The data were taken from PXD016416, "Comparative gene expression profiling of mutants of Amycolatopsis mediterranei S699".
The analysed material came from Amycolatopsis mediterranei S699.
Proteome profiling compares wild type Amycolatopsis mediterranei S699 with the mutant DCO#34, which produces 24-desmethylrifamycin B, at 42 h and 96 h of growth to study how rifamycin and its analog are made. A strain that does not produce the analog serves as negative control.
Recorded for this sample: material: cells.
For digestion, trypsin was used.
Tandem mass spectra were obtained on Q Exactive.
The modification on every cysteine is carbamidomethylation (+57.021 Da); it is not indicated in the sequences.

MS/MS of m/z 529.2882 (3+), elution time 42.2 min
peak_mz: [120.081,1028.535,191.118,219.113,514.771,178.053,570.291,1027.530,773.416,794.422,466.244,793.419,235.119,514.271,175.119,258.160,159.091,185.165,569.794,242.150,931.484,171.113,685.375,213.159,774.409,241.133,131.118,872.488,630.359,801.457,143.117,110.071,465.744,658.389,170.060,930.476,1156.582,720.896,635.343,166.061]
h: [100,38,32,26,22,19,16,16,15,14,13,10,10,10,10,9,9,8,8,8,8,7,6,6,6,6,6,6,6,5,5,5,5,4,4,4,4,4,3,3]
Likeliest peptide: FAVLQPHYNLVER (0.99)
Chemical formula: C74H112N20O19
Monoisotopic mass: 1584.8413 Da
Error: +1.0 ppm
Organism: Amycolatopsis mediterranei
Order not shown by the fragments: F1-A2, V3-Q5, N9-E12
Peak labels: y1 = 175.119; y5 = 630.359; y6 = 793.419; y7 = 930.476; y7^2+ = 465.744; y8 = 1027.530; y8^2+ = 514.271; b2 = 219.113; a2 = 191.118; int(AV-CO) = 143.117; int(AV) = 171.113; int(VL-CO) = 185.165; int(VL) = 213.159; int(PH) = 235.119; int(LQ) = 242.150; H immonium = 110.071; F immonium = 120.081